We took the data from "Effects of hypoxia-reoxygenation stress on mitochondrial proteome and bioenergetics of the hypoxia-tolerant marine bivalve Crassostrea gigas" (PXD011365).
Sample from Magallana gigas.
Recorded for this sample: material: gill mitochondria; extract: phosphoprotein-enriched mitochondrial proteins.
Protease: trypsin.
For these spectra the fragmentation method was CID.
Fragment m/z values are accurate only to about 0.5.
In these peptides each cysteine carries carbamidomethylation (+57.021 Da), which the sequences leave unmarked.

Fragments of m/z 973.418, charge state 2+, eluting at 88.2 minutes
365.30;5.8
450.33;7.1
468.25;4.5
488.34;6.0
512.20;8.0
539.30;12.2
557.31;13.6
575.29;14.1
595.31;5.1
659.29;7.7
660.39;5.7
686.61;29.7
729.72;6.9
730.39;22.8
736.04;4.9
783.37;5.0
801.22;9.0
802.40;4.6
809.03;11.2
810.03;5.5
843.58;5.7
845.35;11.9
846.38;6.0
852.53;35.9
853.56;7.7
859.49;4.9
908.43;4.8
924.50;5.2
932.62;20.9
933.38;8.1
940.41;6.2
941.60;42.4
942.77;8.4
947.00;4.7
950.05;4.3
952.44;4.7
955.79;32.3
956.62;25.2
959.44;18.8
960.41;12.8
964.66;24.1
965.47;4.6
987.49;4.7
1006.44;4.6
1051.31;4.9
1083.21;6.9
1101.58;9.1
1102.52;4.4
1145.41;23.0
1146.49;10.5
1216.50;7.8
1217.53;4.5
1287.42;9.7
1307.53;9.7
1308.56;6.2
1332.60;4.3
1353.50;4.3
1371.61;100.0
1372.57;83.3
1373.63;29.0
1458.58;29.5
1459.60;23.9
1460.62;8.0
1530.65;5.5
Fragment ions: 365.30 [y3] | 488.34 [b5] | 512.20 [y4] | 557.31 [b6-18] | 575.29 [b6] | 659.29 [y5] | 686.61 [y11^2] | 729.72 [y12^2] | 730.39 [y6] | 783.37 [b8-18] | 809.03 [y14^2] | 845.35 [y7] | 846.38 [y7 13C] | 852.53 [y15^2] | 959.44 [y8] | 960.41 [y8 13C] | 964.66 [p-18^2] | 987.49 [b9] | 1101.58 [b10] | 1102.52 [b10 13C] | 1145.41 [y9] | 1146.49 [y9 13C] | 1216.50 [b11] | 1217.53 [b11 13C] | 1287.42 [b12] | 1353.50 [y11-18] | 1371.61 [y11] | 1372.57 [y11 13C] | 1458.58 [y12] | 1459.60 [y12 13C]
Best candidate: LESSASPEWNDAFM(+15.99)M(+15.99)AK (confidence 99%)
Modifications: oxidation on M14 and oxidation on M15; Share of listed intensity explained: 63%; Bond coverage: 11 of 16; Precursor neutral mass: 1944.821 Da